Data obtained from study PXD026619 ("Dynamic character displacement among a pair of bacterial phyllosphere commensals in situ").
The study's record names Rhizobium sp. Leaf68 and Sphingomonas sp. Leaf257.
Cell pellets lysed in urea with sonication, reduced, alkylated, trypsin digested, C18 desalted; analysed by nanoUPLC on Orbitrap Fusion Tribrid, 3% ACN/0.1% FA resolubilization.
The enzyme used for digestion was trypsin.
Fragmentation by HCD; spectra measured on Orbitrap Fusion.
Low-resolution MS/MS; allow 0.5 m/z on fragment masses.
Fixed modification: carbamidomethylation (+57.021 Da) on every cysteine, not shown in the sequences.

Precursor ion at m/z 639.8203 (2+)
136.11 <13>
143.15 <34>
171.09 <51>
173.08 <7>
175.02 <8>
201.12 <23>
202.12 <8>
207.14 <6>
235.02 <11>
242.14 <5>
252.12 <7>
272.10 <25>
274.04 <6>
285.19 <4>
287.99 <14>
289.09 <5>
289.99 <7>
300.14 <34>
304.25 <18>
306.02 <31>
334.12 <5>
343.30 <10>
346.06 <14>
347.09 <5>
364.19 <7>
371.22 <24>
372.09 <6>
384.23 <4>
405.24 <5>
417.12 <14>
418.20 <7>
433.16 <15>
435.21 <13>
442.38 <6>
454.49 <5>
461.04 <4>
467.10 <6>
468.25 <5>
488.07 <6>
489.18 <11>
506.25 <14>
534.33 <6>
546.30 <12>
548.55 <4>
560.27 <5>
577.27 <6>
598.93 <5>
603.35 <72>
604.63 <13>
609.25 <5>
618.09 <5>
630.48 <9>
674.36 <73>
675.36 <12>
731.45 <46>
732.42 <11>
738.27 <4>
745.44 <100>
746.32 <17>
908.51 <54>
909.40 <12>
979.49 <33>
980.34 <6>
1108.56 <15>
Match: VAEAYAAGLEER
Conf.: 99%
Other possibilities: none in contention
Modified residues: none
Theoretical neutral mass: 1277.6252 Da
Share of listed intensity explained: 65%
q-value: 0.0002
Source protein: Transaldolase (tal, A0A7Y7QSP0)
Stretches of unproven order: V1-A2
Assigned peaks: 175.02 (y1+) | 304.25 (y2+) | 433.16 (y3+) | 546.30 (y4+) | 603.35 (y5+) | 674.36 (y6+) | 745.44 (y7+) | 908.51 (y8+) | 979.49 (y9+) | 1108.56 (y10+) | 171.09 (b2+) | 300.14 (b3+) | 371.22 (b4+) | 534.33 (b5+) | 143.15 (a2+) | 272.10 (a3+) | 343.30 (a4+) | 506.25 (a5+) | 577.27 (a6+) | 136.11 (Imm-Y) | 372.09 (b4+ 13C) | 675.36 (y6+ 13C) | 746.32 (y7+ 13C) | 909.40 (y8+ 13C) | 980.34 (y9+ 13C)